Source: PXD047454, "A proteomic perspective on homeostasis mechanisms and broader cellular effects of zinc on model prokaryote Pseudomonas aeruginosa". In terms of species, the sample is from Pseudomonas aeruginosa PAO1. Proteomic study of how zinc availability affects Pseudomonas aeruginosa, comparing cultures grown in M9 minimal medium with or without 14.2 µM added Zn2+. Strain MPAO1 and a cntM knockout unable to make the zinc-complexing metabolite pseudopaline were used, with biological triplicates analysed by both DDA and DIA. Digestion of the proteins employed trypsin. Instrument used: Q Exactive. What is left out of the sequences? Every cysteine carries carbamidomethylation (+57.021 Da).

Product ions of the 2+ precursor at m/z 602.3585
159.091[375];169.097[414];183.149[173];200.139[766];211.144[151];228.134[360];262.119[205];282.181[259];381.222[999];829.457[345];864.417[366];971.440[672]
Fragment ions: b2+ = 169.097; b3+ = 282.181; y3+ = 381.222
Sequence: APLVSEIIPHK
Chance of being right: 0.90
Error: +0.1 ppm
Share of listed intensity explained: 33%
Backbone bonds with an ion: 3 of 10
Protein: DNA topoisomerase 1 (topA, Q9HZJ5)
Position in protein: 796-806
Taxon: Pseudomonas aeruginosa
Measured neutral mass: 1202.702 Da